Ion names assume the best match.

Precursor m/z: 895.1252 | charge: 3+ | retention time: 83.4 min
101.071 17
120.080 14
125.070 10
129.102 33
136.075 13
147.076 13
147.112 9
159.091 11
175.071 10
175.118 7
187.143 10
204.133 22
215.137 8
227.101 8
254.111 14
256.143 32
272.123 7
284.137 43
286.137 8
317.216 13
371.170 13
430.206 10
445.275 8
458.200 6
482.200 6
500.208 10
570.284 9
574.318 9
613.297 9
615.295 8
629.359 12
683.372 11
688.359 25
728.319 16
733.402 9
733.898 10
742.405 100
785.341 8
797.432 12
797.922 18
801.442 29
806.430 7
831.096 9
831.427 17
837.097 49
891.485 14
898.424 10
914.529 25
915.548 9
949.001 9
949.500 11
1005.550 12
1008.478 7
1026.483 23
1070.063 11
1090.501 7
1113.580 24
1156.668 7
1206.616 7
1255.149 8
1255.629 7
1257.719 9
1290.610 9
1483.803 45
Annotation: y1 +K 147.11, y2 +G 204.13, y3 +L 317.22, y4 +Q 445.28, y5 +E 574.32, y6 +N 688.36, y7 +I 801.44, y8 +I 914.53, y9 +K[GG] 1156.67, y10 +T 1257.72, y10++ 629.36, y12 +PE 1483.80, y12++ 742.41, y13++ +Q 806.43, y15++ +GL 891.49, y16++ +D 949.00, y17++ +L 1005.55, y18++ +E 1070.06, y19++ +S 1113.58, y20++ +W 1206.62, y21++ +P 1255.15, y21+++ 837.10, b2 +SS 175.07, b3 +P 272.12, b4 +W 458.20, y1-H2O 129.10, y12-H2O++ 733.40, y12-NH3++ 733.90, y13-H2O++ 797.43, y13-NH3++ 797.92, b3-H2O 254.11, a2 147.08, a4 430.21, internal PE 227.10, internal PW-CO 256.14, internal PW 284.14, internal LDG 286.14, internal SPW 371.17, internal PWSE 500.21, internal PETK[GG] 570.28, internal PWSEL 613.30, internal PETK[GG]I 683.37, internal PWSELD 728.32, imm. Q 101.07, imm. W 159.09, y16++ isotope 949.50
Putative peptide: SSPWSELDGLQPETK[GG]IINEQLGK, 99%
Modifications: a diglycine remnant of ubiquitin on K15; Elemental formula: C117H187N31O41; Calculated mass: 2682.3501 Da; Mass error: +1.4 ppm; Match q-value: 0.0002; Order taken from the database: G9-L10, P12-E13

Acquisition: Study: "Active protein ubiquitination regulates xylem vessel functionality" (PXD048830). The material is from Arabidopsis thaliana. Sample conditions: material: seedling; treatment: dexamethasone (DEX); dose: 10 uM; time: 6 h; medium: Murashige and Skoog medium; extract: ubiquitin remnant (K-ε-GG) peptide immunoprecipitation. Digestion was done with trypsin. Fragmentation by HCD; spectra measured on Q Exactive Plus.